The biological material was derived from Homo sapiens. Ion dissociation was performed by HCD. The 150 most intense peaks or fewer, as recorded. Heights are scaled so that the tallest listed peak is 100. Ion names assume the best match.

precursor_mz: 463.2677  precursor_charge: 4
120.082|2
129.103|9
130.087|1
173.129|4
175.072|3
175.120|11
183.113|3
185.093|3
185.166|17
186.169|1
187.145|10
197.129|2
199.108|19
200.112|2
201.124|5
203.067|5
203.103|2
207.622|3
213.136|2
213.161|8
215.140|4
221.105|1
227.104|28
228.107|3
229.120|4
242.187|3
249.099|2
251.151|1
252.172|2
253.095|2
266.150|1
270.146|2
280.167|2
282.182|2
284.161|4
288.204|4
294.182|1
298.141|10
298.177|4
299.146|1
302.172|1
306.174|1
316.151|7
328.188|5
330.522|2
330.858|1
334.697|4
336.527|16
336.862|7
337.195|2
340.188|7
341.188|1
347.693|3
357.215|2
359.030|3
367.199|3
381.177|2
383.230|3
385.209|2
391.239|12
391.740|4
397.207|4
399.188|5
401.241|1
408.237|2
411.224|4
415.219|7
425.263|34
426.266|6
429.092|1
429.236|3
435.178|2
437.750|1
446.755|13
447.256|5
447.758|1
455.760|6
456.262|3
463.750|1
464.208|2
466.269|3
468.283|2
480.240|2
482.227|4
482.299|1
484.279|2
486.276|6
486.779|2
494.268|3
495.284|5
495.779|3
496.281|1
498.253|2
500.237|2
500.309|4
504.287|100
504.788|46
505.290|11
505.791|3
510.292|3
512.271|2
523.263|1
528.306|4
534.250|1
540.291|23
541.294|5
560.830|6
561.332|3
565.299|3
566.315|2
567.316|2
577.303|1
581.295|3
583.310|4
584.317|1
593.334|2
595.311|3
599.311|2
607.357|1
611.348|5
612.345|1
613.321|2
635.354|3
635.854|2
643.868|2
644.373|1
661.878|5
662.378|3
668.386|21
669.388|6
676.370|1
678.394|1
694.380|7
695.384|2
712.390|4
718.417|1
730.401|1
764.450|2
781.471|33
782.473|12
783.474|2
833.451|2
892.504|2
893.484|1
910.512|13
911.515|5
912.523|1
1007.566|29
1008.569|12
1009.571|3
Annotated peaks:
175.12: y1
288.20: y2
425.26: y3
213.14: y3++
540.29: y4
668.39: y5
334.70: y5++
781.47: y6
391.24: y6++
910.51: y7
455.76: y7++
1007.57: y8
504.29: y8++
336.53: y8+++
560.83: y9++
611.35: y10++
661.88: y11++
718.42: y12++
213.16: b2
328.19: b3
415.22: b4
528.31: b5
730.40: b7
408.24: y3-NH3
523.26: y4-NH3
764.45: y6-NH3
892.50: y7-H2O
893.48: y7-NH3
446.76: y7-H2O++
495.28: y8-H2O++
495.78: y8-NH3++
397.21: b4-H2O
510.29: b5-H2O
712.39: b7-H2O
185.17: a2
500.31: a5
173.13: internal-SL-CO
175.07: internal-DS-CO
183.11: internal-SL-H2O
185.09: internal-TT-H2O
187.15: internal-LT-CO
197.13: internal-LT-H2O
199.11: internal-PE-CO
201.12: internal-SL
203.07: internal-DS
203.10: internal-TT
215.14: internal-LT
227.10: internal-PE
229.12: internal-LD
242.19: internal-LK
251.15: internal-HL
253.10: internal-DH
284.16: internal-SLT-H2O
298.14: internal-LDS-H2O
302.17: internal-SLT
316.15: internal-LDS
340.19: internal-IPE
357.22: internal-LKD
429.24: internal-LDSL
468.28: internal-PELK
583.31: internal-PELKD
186.17: a2 13C
200.11: internal-PE-CO 13C
228.11: internal-PE 13C
299.15: internal-LDS-H2O 13C
336.86: y8+++ 13C
337.20: y8+++ 13C2
341.19: internal-IPE 13C
391.74: y6++ 13C
426.27: y3 13C
447.26: y7-H2O++ 13C
447.76: y7-H2O++ 13C2
456.26: y7++ 13C
496.28: y8-NH3++ 13C
504.79: y8++ 13C
505.29: y8++ 13C2
505.79: y8++ 13C3
541.29: y4 13C
561.33: y9++ 13C
584.32: internal-PELKD 13C
662.38: y11++ 13C
669.39: y5 13C
782.47: y6 13C
783.47: y6 13C2
911.52: y7 13C
912.52: y7 13C2
1008.57: y8 13C
1009.57: y8 13C2
Peptide call: VLDSLTTIPELKDHLR [very high]
Elemental formula: C82H140N22O26
Theoretical neutral mass: 1849.0309 Da
Precursor mass error: +5.8 ppm
Bonds covered: 14 of 15
Organism: Homo sapiens